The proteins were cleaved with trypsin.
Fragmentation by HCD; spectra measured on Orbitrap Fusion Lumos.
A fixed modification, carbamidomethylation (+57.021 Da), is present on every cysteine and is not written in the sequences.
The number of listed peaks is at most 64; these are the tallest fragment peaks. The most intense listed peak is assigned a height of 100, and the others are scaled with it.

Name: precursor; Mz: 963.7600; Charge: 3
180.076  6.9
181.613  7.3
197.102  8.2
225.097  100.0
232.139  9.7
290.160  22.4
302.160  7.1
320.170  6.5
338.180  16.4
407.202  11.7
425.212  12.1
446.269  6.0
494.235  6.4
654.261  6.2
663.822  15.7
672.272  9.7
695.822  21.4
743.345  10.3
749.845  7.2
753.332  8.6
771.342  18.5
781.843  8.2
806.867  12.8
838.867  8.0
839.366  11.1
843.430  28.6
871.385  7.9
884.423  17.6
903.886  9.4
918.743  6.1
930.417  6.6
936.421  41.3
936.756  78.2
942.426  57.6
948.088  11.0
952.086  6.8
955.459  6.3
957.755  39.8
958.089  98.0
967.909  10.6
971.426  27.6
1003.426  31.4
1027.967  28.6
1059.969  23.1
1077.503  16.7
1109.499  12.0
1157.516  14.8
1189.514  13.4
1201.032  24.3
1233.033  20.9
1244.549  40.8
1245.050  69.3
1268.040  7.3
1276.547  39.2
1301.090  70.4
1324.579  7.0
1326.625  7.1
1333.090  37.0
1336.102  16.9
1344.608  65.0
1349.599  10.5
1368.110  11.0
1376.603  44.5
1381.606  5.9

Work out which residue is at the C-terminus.
Arginine, i.e. R.

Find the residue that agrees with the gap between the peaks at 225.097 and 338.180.
The difference is 113.083, which corresponds to leucine or isoleucine (L/I), residue mass 113.084.

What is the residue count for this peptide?
Number of residues: 25.

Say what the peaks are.
a2 197.102, b2 225.097, y2 232.139, b3-H2O 320.170, b3 338.180, b4-H2O 407.202, b4 425.212, y4 446.269, b5-H2O 494.235, b6-H2O 654.261, y11-CH4SO++ 663.822, b6 672.272, y11++ 695.822, a7 743.345, y13-CH4SO++ 749.845, y12++ 753.332, b7 771.342, y13++ 781.843, y14-CH4SO++ 806.867, y14++ 838.867, y14++ isotope 839.366, y7 843.430, b8 884.423, precursor-CH4SO+++ 942.426, b9 955.459, precursor-H2O+++ 957.755, precursor-NH3+++ 958.089, y16++ 967.909, y17-CH4SO++ 971.426, y17++ 1003.426, y18-CH4SO++ 1027.967, y18++ 1059.969, y19-CH4SO++ 1077.503, y19++ 1109.499, y20-CH4SO++ 1157.516, y20++ 1189.514, y21-CH4SO++ 1201.032, y21++ 1233.033, y22-CH4SO++ 1244.549, y22-CH4SO++ isotope 1245.050, y22-NH3++ 1268.040, y22++ 1276.547, y23-CH4SO++ 1301.090, y23-NH3++ 1324.579, y23++ 1333.090, y24-CH4SO++ 1344.608, y24++ 1376.603

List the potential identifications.
1) HSLSSCVIAEENGDM[Oxidation]ERDYAYTIGR (confidence 99%)

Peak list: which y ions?
y2, y4, y7, y11, y12, y13, y14, y16, y17, y18, y19, y20, y21, y22, y23 and y24.

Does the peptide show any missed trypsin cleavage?
1, located after R17.